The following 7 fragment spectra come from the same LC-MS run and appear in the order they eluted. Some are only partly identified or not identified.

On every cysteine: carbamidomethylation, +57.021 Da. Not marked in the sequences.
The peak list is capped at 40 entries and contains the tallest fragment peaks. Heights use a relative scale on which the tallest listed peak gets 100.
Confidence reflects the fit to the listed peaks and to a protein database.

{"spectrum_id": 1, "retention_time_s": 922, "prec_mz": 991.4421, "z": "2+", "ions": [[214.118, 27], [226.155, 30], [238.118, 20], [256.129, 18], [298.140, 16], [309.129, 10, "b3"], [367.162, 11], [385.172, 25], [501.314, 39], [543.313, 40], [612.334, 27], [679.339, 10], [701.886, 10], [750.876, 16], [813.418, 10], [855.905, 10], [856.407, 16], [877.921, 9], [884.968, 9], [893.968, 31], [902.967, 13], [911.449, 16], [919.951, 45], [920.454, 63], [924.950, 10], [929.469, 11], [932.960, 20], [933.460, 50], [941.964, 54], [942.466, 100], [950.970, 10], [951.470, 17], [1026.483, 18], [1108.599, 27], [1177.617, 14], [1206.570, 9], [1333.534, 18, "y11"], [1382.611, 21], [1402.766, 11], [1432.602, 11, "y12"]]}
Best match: HGNIQVSCVECSNQHGR - 0.60

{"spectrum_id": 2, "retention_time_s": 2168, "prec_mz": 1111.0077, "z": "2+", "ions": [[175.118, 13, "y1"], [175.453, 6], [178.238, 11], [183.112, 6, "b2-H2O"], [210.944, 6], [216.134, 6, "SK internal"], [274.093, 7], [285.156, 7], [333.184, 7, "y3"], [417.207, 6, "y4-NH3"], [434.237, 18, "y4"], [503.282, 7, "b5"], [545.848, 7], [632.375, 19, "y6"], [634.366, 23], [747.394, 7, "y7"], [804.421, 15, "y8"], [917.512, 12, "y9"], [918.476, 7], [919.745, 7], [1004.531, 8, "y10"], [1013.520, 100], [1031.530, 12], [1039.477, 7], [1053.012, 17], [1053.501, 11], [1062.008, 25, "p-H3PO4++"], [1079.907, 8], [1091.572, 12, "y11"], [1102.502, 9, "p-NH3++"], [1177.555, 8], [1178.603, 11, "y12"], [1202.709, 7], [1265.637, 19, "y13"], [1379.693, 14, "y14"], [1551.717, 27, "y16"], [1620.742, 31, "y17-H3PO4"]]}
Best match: LSSSKS(ph)GDNSSSSLGDVVTGTR - 0.85; LS(ph)SSKSGDNSSSSLGDVVTGTR - 0.05
The doubt is over which residue is modified.
Precursor error: +4.6 ppm

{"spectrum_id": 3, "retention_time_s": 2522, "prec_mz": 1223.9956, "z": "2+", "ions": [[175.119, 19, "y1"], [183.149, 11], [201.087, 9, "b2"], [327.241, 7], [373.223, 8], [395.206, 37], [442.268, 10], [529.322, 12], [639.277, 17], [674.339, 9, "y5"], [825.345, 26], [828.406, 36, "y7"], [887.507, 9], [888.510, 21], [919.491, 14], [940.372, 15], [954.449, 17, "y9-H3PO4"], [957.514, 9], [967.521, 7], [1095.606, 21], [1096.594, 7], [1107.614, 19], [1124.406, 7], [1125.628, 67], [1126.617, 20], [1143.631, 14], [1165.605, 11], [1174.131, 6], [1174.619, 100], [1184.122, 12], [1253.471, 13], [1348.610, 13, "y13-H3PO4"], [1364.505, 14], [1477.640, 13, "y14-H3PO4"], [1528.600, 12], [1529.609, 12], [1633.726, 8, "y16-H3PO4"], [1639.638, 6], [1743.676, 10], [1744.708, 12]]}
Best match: AEAENNSGVESSGYGS(ph)PGPTWDR - 0.90
Precursor error: +2.3 ppm

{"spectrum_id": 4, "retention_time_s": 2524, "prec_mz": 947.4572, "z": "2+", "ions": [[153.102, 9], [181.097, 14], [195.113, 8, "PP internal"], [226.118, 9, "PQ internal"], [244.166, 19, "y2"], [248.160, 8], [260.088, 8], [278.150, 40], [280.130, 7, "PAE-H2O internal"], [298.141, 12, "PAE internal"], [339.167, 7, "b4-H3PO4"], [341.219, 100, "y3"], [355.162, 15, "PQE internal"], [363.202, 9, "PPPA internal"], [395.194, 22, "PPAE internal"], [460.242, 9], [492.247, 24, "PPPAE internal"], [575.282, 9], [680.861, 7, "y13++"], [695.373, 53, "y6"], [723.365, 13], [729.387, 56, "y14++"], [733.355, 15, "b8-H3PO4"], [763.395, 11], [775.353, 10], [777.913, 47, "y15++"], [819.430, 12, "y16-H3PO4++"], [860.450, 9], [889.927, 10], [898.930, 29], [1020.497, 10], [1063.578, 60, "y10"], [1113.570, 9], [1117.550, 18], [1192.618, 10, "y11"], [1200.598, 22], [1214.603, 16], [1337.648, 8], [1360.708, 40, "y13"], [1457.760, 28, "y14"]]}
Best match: SAT(ph)PPPAEPASLPQEPPK - 0.90; S(ph)ATPPPAEPASLPQEPPK - 0.10
The doubt is over which residue is modified.
Precursor error: +4.1 ppm

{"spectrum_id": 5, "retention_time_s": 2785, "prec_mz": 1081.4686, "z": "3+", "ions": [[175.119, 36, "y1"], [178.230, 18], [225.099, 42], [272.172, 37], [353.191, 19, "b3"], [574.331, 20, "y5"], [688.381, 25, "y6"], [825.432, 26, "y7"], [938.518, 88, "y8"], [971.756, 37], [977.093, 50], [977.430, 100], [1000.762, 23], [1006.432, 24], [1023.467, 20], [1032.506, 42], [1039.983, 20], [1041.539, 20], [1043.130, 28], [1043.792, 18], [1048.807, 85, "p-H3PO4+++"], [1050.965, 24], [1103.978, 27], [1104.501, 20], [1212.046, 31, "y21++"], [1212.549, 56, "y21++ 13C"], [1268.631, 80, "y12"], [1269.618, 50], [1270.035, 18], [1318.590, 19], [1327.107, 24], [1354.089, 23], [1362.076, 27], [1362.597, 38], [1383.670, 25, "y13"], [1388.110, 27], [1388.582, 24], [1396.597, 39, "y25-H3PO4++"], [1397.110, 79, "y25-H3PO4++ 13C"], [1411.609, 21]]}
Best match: KSHS(ph)ANDSEEFFREDDSGADLHNATNLR - 0.65; KS(ph)HSANDSEEFFREDDSGADLHNATNLR - 0.15
The doubt is over which residue is modified.

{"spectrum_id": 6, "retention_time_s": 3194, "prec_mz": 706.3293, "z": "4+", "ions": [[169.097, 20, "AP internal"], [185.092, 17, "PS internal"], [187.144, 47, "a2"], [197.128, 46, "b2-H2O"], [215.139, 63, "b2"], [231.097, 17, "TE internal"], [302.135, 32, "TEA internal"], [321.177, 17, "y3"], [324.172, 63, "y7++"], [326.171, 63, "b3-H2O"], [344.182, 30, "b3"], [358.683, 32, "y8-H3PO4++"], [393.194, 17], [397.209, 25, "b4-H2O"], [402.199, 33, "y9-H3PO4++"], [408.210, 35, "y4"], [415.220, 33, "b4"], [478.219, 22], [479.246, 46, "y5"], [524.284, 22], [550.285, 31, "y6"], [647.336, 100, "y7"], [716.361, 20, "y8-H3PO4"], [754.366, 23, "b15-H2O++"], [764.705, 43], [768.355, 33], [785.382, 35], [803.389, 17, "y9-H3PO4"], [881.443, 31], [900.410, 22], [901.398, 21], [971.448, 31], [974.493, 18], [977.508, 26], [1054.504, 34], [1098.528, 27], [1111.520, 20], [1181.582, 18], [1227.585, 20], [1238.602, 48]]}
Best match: LTEAPSCSVSISHVGPIADSS(ph)PAASSSK - 0.90
Precursor error: +1.4 ppm

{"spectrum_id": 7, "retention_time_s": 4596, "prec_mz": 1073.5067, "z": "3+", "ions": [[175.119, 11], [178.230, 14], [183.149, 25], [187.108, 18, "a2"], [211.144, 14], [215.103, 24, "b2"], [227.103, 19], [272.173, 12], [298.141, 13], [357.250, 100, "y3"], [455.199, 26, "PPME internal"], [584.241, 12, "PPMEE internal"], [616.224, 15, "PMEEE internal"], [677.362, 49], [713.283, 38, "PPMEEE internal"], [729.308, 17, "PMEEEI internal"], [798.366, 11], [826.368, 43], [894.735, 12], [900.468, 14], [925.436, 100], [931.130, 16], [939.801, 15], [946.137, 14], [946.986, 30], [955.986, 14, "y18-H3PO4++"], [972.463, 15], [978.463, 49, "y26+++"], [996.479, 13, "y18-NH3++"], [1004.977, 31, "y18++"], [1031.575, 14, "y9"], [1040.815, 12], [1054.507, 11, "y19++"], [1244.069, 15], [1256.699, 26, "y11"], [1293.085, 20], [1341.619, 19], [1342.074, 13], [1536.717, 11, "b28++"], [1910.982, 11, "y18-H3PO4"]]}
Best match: DVAPPMEEEIVPGNDTTS(ph)PKETETTLPIK - 0.70; DVAPPMEEEIVPGNDTT(ph)SPKETETTLPIK - 0.10; DVAPPMEEEIVPGNDT(ph)TSPKETETTLPIK - 0.10
The doubt is over which residue is modified.

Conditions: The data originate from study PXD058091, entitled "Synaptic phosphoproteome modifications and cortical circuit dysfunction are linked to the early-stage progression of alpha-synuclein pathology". Species sampled: Mus musculus. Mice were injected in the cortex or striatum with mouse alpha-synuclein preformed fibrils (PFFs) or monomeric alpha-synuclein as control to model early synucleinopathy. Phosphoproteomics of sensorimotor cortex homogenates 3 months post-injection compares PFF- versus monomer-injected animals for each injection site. Sample conditions: strain: C57; material: sensorimotor cortex homogenate; treatment: alpha-synuclein preformed fibrils; time: 3 months post-injection; extract: phosphopeptide enrichment (PolyMAC). The sample was digested using trypsin. The spectra come from Orbitrap Fusion Lumos, and fragmentation was by HCD.